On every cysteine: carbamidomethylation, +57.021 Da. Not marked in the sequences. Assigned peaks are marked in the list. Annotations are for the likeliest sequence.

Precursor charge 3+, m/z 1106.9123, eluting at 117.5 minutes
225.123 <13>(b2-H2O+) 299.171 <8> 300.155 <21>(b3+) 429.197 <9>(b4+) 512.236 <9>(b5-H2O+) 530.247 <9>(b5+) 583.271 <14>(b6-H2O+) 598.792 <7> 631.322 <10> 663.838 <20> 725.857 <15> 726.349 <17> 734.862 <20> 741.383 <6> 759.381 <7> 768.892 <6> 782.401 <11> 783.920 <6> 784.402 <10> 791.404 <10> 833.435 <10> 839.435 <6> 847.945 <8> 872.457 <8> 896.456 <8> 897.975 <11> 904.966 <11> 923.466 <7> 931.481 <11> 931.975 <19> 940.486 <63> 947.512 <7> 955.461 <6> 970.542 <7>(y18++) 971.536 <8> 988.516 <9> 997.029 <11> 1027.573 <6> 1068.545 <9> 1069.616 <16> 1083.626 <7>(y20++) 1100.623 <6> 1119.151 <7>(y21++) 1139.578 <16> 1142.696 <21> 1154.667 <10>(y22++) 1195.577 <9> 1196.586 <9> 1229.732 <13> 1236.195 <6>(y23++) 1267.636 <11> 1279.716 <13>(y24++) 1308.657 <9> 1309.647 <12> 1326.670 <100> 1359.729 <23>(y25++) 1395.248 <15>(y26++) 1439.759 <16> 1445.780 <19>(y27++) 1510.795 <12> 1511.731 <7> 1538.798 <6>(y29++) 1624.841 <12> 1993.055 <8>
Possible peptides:
  [Acetyl]-SLGETACSYAALILHEDGISVTADKISTLLK - 90%
Chemical formula: C145H240N36O50S; Calculated monoisotopic mass: 3317.7065 Da; Precursor error: +2.6 ppm; Backbone bonds with an ion: 11 of 30; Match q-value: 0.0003; Measured neutral mass: 3317.715 Da

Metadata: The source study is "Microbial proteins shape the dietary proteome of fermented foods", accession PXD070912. Sample details: material: tempeh; extract: SDS lysate, S-Trap tryptic peptides. Proteolysis: trypsin. Recorded with HCD fragmentation (instrument: Orbitrap Exploris 480).